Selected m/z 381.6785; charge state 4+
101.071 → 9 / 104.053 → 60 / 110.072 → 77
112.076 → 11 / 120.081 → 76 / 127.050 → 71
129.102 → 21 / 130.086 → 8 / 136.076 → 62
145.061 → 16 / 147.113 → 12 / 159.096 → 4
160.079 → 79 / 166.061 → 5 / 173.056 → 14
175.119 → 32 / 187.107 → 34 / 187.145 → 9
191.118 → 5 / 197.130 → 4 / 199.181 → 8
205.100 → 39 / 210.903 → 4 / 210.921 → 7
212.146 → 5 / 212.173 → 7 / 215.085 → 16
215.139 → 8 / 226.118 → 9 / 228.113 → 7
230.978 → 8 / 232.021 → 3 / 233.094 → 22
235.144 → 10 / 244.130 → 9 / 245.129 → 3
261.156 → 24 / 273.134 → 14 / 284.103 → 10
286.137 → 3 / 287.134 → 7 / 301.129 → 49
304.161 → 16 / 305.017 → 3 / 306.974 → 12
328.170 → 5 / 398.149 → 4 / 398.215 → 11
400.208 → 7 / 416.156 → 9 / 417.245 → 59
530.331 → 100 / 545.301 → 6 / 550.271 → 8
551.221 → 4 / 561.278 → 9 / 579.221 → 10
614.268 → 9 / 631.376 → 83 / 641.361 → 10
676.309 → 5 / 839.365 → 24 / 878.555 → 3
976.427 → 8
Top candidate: LGDVYHYDYHNK
Est. probability: 99%
Lower-ranked matches: none
Modified residues: none; Molecular formula: C70H94N18O21; Backbone bonds with an ion: 8 of 11; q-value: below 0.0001; Observed mass: 1522.685 Da; Order not fixed by the main ion series: L1-D3, V4-Y5
Peak annotations:
101.071 → 9 <unassigned> / 104.053 → 60 <unassigned> / 110.072 → 77 <imm. H>
112.076 → 11 <unassigned> / 120.081 → 76 <unassigned> / 127.050 → 71 <unassigned>
129.102 → 21 <y1-18> / 130.086 → 8 <y1-17> / 136.076 → 62 <imm. Y>
145.061 → 16 <unassigned> / 147.113 → 12 <y1> / 159.096 → 4 <unassigned>
160.079 → 79 <unassigned> / 166.061 → 5 <unassigned> / 173.056 → 14 <unassigned>
175.119 → 32 <unassigned> / 187.107 → 34 <unassigned> / 187.145 → 9 <unassigned>
191.118 → 5 <unassigned> / 197.130 → 4 <unassigned> / 199.181 → 8 <unassigned>
205.100 → 39 <unassigned> / 210.903 → 4 <unassigned> / 210.921 → 7 <unassigned>
212.146 → 5 <unassigned> / 212.173 → 7 <unassigned> / 215.085 → 16 <unassigned>
215.139 → 8 <unassigned> / 226.118 → 9 <unassigned> / 228.113 → 7 <unassigned>
230.978 → 8 <unassigned> / 232.021 → 3 <unassigned> / 233.094 → 22 <unassigned>
235.144 → 10 <unassigned> / 244.130 → 9 <y2-17> / 245.129 → 3 <unassigned>
261.156 → 24 <y2> / 273.134 → 14 <unassigned> / 284.103 → 10 <unassigned>
286.137 → 3 <b3> / 287.134 → 7 <unassigned> / 301.129 → 49 <unassigned>
304.161 → 16 <unassigned> / 305.017 → 3 <unassigned> / 306.974 → 12 <unassigned>
328.170 → 5 <unassigned> / 398.149 → 4 <unassigned> / 398.215 → 11 <y3>
400.208 → 7 <unassigned> / 416.156 → 9 <unassigned> / 417.245 → 59 <unassigned>
530.331 → 100 <unassigned> / 545.301 → 6 <unassigned> / 550.271 → 8 <unassigned>
551.221 → 4 <unassigned> / 561.278 → 9 <y4> / 579.221 → 10 <unassigned>
614.268 → 9 <unassigned> / 631.376 → 83 <unassigned> / 641.361 → 10 <unassigned>
676.309 → 5 <y5> / 839.365 → 24 <y6> / 878.555 → 3 <unassigned>
976.427 → 8 <y7>

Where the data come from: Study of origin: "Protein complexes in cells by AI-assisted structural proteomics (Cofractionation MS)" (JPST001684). Species of origin: Bacillus subtilis subsp. subtilis str. 168. Experimental condition: strain: 168. The proteins had been digested by trypsin. Instrument of acquisition: Q Exactive.